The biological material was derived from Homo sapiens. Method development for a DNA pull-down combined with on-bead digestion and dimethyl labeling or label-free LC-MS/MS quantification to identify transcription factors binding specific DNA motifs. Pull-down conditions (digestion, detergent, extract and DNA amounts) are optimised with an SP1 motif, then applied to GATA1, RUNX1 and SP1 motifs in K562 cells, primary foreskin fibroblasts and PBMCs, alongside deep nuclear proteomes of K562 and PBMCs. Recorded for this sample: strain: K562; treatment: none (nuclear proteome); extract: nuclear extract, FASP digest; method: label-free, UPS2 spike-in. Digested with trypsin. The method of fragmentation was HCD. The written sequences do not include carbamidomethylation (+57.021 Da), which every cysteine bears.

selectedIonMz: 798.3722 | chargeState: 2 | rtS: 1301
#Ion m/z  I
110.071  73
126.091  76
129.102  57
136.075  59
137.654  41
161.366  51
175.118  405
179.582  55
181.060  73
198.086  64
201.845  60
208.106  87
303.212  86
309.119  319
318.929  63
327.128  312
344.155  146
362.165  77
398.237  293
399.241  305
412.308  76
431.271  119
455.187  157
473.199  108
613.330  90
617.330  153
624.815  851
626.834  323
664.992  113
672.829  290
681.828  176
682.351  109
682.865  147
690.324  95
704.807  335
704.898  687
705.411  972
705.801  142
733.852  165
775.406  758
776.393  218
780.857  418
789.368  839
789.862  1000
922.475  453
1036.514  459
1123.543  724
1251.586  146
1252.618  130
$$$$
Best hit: ESQQSNFGTGEQKR, near certain
PTMs: none | Formula: C64H102N22O26 | Calculated monoisotopic mass: 1594.7336 Da | Intensity explained: 49% | Backbone bonds with an ion: 11 of 13 | From protein: AF4/FMR2 family member 4 (AFF4, Q9UHB7) | Taxon: Homo sapiens | Residues the ladder does not order: G8-T9, G10-E11
Peak labels: 175.12: y1 | 303.21: y2 | 327.13: b3-H2O | 344.16: internal-SQQ | 431.27: y3 | 455.19: b4-H2O | 473.20: b4 | 617.33: y5 | 681.83: y12-NH3++ | 690.32: y12++ | 733.85: y13++ | 775.41: y7 | 789.37: precursor-H2O++ | 789.86: precursor-NH3++ | 922.48: y8 | 1036.51: y9 | 1123.54: y10 | 1251.59: y11